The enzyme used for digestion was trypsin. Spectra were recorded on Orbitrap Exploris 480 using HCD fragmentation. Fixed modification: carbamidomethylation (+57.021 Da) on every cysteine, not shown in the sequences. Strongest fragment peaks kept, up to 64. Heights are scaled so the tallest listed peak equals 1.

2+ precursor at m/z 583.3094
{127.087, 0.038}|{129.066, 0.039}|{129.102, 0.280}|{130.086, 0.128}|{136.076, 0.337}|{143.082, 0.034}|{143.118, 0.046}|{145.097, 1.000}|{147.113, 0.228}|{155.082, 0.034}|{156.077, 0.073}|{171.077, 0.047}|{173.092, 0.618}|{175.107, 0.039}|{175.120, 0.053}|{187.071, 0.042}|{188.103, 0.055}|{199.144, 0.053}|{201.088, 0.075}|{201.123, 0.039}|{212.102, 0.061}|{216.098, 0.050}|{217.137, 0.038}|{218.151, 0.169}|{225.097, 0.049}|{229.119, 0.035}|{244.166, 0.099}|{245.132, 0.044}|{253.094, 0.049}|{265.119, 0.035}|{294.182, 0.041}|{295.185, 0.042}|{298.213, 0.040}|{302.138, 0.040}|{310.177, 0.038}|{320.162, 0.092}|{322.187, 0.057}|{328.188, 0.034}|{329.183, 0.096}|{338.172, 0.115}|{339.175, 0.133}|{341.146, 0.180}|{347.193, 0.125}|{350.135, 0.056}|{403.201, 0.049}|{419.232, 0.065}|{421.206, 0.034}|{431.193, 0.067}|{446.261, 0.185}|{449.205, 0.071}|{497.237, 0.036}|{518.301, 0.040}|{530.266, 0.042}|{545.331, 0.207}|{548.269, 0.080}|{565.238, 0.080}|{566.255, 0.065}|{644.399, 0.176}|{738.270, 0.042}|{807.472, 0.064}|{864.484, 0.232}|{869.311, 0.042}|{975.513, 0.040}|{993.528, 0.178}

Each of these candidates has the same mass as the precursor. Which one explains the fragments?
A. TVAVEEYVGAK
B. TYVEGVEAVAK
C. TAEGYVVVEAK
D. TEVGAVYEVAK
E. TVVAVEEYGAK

C; TAEGYVVVEAK.

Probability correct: 0.99
Assignments:
y1-H2O 129.102
y1-NH3 130.086
Y immonium 136.076
a2 145.097
y1 147.113
b2-H2O 155.082
b2 173.092
int. EG 187.071
int. VV 199.144
int. AE 201.088
y2-NH3 201.123
y2 218.151
int. VE 229.119
int. VVV 298.213
b3 302.138
int. VVE-H2O 310.177
int. GYV 320.162
int. VVE 328.188
y3-H2O 329.183
b4-H2O 341.146
y3 347.193
int. EGY 350.135
int. GYVV 419.232
y4 446.261
int. EGYV 449.205
y5 545.331
y6 644.399
y8 864.484
y9-H2O 975.513
y9 993.528